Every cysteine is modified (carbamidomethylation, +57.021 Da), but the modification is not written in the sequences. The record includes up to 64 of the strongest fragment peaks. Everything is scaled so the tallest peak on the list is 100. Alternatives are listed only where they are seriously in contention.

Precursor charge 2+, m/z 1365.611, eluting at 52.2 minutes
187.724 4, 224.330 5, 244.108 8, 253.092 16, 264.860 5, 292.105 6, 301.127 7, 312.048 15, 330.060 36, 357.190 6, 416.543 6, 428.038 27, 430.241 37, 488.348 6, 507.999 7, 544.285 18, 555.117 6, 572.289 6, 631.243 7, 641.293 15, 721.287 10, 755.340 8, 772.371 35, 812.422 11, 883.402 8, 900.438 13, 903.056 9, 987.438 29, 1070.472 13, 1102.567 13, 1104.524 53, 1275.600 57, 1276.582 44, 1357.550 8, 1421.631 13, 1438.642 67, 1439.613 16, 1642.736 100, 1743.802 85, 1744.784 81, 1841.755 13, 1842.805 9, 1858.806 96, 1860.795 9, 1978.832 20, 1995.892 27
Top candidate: LGWSQYHDTGFYGNGFQNNNGPTR
Posterior probability: 0.99
Elemental formula: C121H164N36O38
Matched intensity: 68%
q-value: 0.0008
Residues the ladder does not order: L1-W3, S4-Q5, G10-F11, G13-N14, G15-F16, G21-R24
Assigned peaks: 1642.736 y15 | 1858.806 y17 | 1743.802 y16 | 1438.642 y13 | 1275.600 y12 | 1104.524 y10 | 430.241 y4 | 772.371 y7 | 987.438 b8 | 1995.892 y18 | 1978.832 y18-NH3 | 544.285 y5 | 253.092 int. HD | 641.293 y6-NH3 | 1070.472 b9-H2O | 1841.755 y17-NH3 | 900.438 y8 | 1421.631 y13-NH3 | 244.108 int. GW | 883.402 y8-NH3 | 755.340 y7-NH3 | 572.289 b5 | 357.190 b3

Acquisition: Protein cleavage by trypsin.